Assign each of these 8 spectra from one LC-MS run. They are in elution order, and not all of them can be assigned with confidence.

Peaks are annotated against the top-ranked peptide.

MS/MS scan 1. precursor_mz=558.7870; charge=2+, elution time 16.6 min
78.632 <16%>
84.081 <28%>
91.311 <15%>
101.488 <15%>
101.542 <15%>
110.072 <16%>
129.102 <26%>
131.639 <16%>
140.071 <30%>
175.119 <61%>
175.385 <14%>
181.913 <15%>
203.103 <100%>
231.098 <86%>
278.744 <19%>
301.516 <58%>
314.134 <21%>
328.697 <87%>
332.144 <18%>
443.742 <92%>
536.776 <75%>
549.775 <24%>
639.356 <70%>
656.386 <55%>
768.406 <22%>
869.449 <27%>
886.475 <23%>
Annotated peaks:
  175.119 y1 +R
  656.386 y5
  328.697 y5 2+
  886.475 y7 +TE
  443.742 y7 2+
  231.098 b2 +TE
  332.144 b3 +T
  639.356 y5-NH3
  768.406 y6-NH3
  869.449 y7-NH3
  314.134 b3-H2O
  203.103 a2
  549.775 precursor-H2O 2+
Putative peptide: TETEPERVR
Chance of being right: 80%

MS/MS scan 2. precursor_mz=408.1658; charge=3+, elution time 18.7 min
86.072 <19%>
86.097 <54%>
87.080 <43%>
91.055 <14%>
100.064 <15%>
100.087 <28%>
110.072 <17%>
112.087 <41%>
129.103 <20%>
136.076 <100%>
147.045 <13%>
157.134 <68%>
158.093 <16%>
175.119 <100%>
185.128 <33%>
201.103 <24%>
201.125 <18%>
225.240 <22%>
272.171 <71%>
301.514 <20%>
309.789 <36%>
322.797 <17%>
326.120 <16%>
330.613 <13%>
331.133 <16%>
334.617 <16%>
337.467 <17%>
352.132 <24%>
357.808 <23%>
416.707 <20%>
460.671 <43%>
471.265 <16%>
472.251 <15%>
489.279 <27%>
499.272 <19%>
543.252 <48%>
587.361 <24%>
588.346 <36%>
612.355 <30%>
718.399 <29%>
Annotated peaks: none
Putative peptide: none found

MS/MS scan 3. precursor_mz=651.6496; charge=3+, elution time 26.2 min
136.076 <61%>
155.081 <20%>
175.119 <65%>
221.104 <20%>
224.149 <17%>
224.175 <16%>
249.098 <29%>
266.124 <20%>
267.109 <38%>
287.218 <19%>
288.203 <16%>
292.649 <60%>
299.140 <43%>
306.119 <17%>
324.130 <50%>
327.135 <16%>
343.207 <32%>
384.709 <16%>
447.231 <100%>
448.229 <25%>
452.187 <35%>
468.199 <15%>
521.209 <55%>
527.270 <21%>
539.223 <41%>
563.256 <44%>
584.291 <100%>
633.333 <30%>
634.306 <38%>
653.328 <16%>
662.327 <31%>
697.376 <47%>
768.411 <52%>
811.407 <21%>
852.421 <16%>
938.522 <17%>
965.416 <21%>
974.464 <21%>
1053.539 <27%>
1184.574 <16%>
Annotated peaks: none
Putative peptide: unassigned

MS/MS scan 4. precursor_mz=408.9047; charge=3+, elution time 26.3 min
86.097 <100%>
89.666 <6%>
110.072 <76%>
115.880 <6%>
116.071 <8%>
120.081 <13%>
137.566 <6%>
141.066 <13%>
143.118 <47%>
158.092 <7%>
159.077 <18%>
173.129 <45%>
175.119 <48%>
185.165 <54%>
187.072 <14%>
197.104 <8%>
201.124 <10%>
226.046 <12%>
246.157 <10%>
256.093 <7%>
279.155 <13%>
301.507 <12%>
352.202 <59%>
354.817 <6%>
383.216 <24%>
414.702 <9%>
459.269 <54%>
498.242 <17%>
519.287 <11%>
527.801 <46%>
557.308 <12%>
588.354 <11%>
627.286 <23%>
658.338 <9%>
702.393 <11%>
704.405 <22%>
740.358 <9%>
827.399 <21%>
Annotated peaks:
  175.119 y1 +R
  704.405 y6
  459.269 y8 2+ +GR
  527.801 y9 2+ +H
  352.202 y9 3+
  383.216 b7 2+
  158.092 y1-NH3
  519.287 y9-NH3 2+
  143.118 a2
  86.097 immonium L/I
  110.072 immonium H
  120.081 immonium F
Putative peptide: AVHGRPFALTR
Chance of being right: 90%
Mass error: +2.9 ppm; Order taken from the database: A1-V2, G4-R5, P6-F7, A8-T10

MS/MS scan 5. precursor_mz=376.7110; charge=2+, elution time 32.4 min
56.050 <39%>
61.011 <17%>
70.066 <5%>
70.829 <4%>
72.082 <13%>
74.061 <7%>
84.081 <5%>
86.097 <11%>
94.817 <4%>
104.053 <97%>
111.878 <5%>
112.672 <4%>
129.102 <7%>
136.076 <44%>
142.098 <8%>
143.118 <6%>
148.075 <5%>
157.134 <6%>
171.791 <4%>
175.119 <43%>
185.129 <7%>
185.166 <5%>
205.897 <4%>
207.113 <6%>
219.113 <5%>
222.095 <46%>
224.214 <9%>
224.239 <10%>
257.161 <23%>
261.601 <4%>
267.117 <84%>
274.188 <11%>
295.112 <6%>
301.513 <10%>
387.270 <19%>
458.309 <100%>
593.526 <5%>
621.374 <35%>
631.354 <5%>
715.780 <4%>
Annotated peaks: none
Putative peptide: none found

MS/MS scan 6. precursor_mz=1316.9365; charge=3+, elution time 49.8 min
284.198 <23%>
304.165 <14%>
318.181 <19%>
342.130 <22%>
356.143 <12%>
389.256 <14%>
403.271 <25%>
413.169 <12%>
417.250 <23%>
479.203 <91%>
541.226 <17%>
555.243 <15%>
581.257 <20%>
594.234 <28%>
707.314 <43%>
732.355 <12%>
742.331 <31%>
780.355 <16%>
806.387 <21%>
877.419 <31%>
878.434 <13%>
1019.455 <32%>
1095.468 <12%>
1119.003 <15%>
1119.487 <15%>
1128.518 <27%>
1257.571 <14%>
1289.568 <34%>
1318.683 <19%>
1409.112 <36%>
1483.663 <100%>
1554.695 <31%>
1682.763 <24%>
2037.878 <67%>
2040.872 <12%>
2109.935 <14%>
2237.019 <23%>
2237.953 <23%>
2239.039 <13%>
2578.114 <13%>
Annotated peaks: none
Putative peptide: no peptide assigned

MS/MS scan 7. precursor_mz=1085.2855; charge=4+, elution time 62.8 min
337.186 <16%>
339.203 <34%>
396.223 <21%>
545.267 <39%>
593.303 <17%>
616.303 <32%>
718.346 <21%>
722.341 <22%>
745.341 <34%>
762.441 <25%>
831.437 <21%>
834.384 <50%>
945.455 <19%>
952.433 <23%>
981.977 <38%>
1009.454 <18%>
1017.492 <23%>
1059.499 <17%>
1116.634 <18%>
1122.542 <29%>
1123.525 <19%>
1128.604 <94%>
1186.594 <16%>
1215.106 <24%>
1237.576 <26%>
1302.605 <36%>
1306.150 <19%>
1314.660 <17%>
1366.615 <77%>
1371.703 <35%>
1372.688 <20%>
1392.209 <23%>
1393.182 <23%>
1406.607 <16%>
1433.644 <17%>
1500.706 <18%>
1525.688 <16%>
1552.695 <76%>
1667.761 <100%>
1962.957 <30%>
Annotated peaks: none
Putative peptide: no confident match

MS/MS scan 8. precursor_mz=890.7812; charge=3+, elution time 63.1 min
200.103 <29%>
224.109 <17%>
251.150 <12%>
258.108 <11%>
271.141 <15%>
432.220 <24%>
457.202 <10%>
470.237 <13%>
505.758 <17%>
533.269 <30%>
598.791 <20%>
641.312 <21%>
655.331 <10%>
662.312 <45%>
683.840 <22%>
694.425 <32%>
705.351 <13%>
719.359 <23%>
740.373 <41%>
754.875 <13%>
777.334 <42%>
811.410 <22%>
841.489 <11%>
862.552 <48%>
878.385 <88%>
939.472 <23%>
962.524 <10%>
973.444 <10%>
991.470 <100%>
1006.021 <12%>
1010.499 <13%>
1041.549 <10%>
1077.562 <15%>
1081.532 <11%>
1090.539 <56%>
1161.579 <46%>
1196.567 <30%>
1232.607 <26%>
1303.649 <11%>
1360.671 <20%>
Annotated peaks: none
Putative peptide: no confident match

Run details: The biological source of the sample is Streptomyces peucetius subsp. caesius. Biomass lysed in SDS buffer, chloroform-methanol precipitation, RapiGest, DTT/iodoacetamide, trypsin digestion, StageTip C18 desalting; nanoLC (HSS T3 C18) on Q Exactive HF, positive DDA, MaxQuant LFQ. enzyme=trypsin. For these measurements the instrument was Q Exactive HF and fragmentation was done by HCD.